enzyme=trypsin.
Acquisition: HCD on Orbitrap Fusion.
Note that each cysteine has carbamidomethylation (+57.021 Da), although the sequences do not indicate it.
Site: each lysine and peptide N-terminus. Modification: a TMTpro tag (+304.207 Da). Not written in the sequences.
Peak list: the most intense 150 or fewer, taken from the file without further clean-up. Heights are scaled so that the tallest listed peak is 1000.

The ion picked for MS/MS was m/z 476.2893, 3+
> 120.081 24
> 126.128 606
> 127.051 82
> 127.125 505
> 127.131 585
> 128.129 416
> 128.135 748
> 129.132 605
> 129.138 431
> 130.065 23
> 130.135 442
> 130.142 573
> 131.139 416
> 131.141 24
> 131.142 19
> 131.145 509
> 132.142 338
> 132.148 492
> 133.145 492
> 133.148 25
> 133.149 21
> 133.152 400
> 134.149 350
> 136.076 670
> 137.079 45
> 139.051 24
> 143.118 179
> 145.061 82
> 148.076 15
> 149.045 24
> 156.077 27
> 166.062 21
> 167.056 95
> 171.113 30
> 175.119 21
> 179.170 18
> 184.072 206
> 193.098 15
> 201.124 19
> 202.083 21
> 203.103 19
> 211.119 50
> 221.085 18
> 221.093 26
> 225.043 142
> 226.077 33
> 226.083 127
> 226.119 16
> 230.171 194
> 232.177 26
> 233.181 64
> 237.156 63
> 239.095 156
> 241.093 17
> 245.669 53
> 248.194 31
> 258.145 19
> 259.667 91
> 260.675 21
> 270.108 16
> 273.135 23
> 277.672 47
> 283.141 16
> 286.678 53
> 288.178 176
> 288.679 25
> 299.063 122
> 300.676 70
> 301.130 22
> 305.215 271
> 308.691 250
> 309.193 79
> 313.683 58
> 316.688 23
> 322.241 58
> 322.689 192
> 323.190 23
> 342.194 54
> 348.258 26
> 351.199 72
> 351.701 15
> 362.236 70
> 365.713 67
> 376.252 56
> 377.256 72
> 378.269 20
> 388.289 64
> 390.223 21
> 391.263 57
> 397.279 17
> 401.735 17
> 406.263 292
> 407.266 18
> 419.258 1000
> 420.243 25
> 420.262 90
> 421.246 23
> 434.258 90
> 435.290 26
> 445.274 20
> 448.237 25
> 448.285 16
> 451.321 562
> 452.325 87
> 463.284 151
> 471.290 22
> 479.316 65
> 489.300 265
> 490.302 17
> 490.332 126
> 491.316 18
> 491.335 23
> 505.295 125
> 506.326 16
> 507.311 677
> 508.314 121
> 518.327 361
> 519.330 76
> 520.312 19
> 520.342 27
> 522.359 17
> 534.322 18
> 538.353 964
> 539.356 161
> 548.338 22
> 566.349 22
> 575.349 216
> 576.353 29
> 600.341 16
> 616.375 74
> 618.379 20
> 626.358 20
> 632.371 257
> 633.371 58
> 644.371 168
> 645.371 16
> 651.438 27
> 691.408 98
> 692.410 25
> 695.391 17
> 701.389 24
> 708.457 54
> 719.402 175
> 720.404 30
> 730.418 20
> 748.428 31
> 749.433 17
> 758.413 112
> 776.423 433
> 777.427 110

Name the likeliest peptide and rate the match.
NVGGSGLSK, probability 0.99

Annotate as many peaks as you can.
126.128 → reporter
127.125 → reporter
127.131 → reporter
128.129 → reporter
128.135 → reporter
129.132 → reporter
129.138 → reporter
130.135 → reporter
130.142 → reporter
131.139 → reporter
131.141 → reporter
131.142 → reporter
131.145 → reporter
132.142 → reporter
132.148 → reporter
133.145 → reporter
133.148 → reporter
133.149 → reporter
133.152 → reporter
134.149 → reporter
184.072 → GGS-H2O internal
202.083 → GGS internal
258.145 → SGL internal
260.675 → y_2-H2O++
305.215 → intact tag
391.263 → a_1
419.258 → b_1
420.262 → b_1 isotope
451.321 → y_1
452.325 → y_1 isotope
490.332 → a_2
491.335 → a_2 isotope
518.327 → b_2
519.330 → b_2 isotope
520.342 → y_2-H2O
538.353 → y_2
539.356 → y_2 isotope
575.349 → b_3
576.353 → b_3 isotope
632.371 → b_4
633.371 → b_4 isotope
651.438 → y_3
691.408 → a_5
692.410 → a_5 isotope
701.389 → b_5-H2O
708.457 → y_4
719.402 → b_5
720.404 → b_5 isotope
748.428 → a_6
749.433 → a_6 isotope
758.413 → b_6-H2O
776.423 → b_6
777.427 → b_6 isotope

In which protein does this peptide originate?
Purine-rich element-binding protein gamma (Purg, A6IVT5), residues 23 to 31.

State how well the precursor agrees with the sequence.
The error is +1.7 ppm relative to the theoretical m/z of 476.2885.